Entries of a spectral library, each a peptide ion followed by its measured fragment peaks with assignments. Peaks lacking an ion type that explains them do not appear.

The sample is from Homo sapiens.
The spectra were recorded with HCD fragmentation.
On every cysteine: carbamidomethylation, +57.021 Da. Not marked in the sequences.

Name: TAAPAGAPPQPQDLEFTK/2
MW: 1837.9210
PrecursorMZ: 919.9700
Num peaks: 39
120.081 7 imm(F)
129.103 3 y1-H2O
130.086 3 y1-NH3
141.102 8 int AP-CO
145.097 6 a2
147.113 7 y1
169.098 11 int AP
173.092 12 b2
226.119 20 b3-H2O
240.136 3 int AAP
248.160 6 y2
297.156 29 int APAG
311.171 2 int AAPA
323.171 12 b4-H2O
341.181 4 b4
354.177 2 int QPQ
394.210 3 b5-H2O
395.229 3 y3
441.244 3 a6
451.233 11 b6-H2O
469.242 9 b6
512.285 7 a7
522.268 15 b7-H2O
540.277 19 b7
544.269 2 y9-H2O(2+)
619.318 6 b8-H2O
637.350 3 y5
650.332 54 y11(2+)
663.308 10 int PPQPQD
798.398 13 y15(2+)
977.499 23 y8
1088.526 3 y9-NH3
1202.609 13 y10
1281.645 2 y11-H2O
1282.623 2 y11-NH3
1299.657 100 y11
1370.675 6 y12
1427.712 7 y13
1595.782 3 y15
Estimated confidence: firm

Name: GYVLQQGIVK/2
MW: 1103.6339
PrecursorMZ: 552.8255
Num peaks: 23
129.103 98 y1-H2O
130.087 24 y1-NH3
136.077 51 imm(Y)
147.114 41 y1
171.113 6 int GI
185.166 21 int VL-CO
186.088 6 int QG
193.098 75 a2
213.161 13 int VL
221.093 72 b2
242.150 7 int LQ
246.182 14 y2
257.126 12 int QQ
299.174 7 int QGI
320.162 33 b3
393.250 8 y7(2+)
416.288 8 y4
527.318 15 y5-NH3
544.346 23 y5
655.381 27 y6-NH3
672.408 57 y6
785.493 100 y7
884.560 40 y8
Estimated confidence: firm

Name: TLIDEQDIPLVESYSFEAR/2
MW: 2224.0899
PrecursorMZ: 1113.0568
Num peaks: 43
175.120 2 y1
187.145 11 a2
215.140 16 b2
229.119 3 int ID
240.099 1 int EQ-H2O
244.094 3 int QD
245.077 2 int DE
246.158 5 y2
258.109 2 int EQ
310.213 2 b3-H2O
328.224 3 b3
342.203 2 int LID
355.127 3 int DEQ-H2O
357.179 1 int QDI
358.163 3 int IDE
373.137 5 int DEQ
375.198 2 y3
425.240 3 b4-H2O
439.257 2 int DIPL
443.253 7 b4
486.223 3 int IDEQ
488.164 9 int DEQD
522.269 2 y4
554.286 3 b5-H2O
572.294 3 b5
609.303 5 y5
682.346 2 b6-H2O
700.348 3 b6
772.367 3 y6
797.371 10 b7-H2O
815.382 15 b7
859.398 10 y7
910.455 4 b8-H2O
928.468 5 b8
988.441 18 y8
1087.513 6 y9
1200.597 3 y10
1279.629 2 y11-H2O
1297.649 100 y11
1410.730 9 y12
1525.771 8 y13
1653.828 4 y14
1897.883 2 y16
Estimated confidence: firm

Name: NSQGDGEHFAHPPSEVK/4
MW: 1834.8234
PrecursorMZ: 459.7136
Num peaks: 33
110.072 39 imm(H)
120.081 5 imm(F)
129.102 35 y1-H2O
130.086 18 y1-NH3
147.113 29 y1
174.087 30 a2
184.071 4 b2-H2O
185.056 11 b2-NH3
198.087 5 int SQ-H2O
202.082 28 b2
216.098 14 int SQ
228.171 12 y2-H2O
246.181 100 y2
285.134 4 int HF
312.130 5 b3-H2O
313.113 6 b3-NH3
314.136 5 int PSE
328.684 51 y6(2+)
330.141 5 b3
356.172 6 int HFA
411.187 48 int PPSE
413.203 6 int PSEV
462.254 4 y4
510.256 13 int PPSEV
559.309 43 y5
574.794 4 y10(2+)
638.353 8 y6-H2O
656.362 75 y6
667.825 4 y12(2+)
753.855 8 y14(2+)
793.429 5 y7
825.320 9 b8
864.454 6 y8
Estimated confidence: firm

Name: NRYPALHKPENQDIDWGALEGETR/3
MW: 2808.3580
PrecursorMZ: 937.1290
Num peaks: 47
110.072 19 imm(H)
175.119 13 y1
227.103 8 int PE
254.126 11 b2-NH3
266.161 15 int HK
271.152 18 b2
276.168 40 y2
426.728 10 b7(2+)
434.217 13 b3
462.232 32 y4
469.204 8 int PENQ
490.776 100 b8(2+)
584.231 15 int PENQD
591.274 12 y5
602.303 15 b5
603.823 14 b10(2+)
687.400 16 a6
704.361 11 y6
715.391 51 b6
724.876 8 b12(2+)
725.376 9 b12(2+)+i
773.873 12 b13-NH3(2+)
775.397 15 y7
782.386 35 b13(2+)
782.887 37 b13(2+)+i
824.456 9 a7
830.418 9 b14-NH3(2+)
832.416 51 y8
838.932 19 b14(2+)
852.450 63 b7
887.934 14 b15-NH3(2+)
896.445 52 b15(2+)
915.423 39 y16(2+)
931.133 14 p-H2O(3+)
931.455 63 p-NH3(3+)
979.471 22 y17(2+)
979.971 39 y17(2+)+i
980.546 87 b8
1017.996 10 b17(2+)
1018.497 82 y9
1053.516 8 b18(2+)
1133.526 50 y10
1246.610 34 y11
1267.608 9 b22(2+)
1268.120 16 b22(2+)+i
1361.639 20 y12
1829.833 54 y16
Estimated confidence: firm

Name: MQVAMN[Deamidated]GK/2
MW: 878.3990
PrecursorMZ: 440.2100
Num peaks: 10
129.104 4 y1-H2O
204.136 22 y2
243.082 10 b2-NH3
260.108 58 b2
319.164 8 y3
359.175 5 b3
521.241 47 y5
620.312 100 y6
731.343 15 y7-NH3
748.372 16 y7
Estimated confidence: firm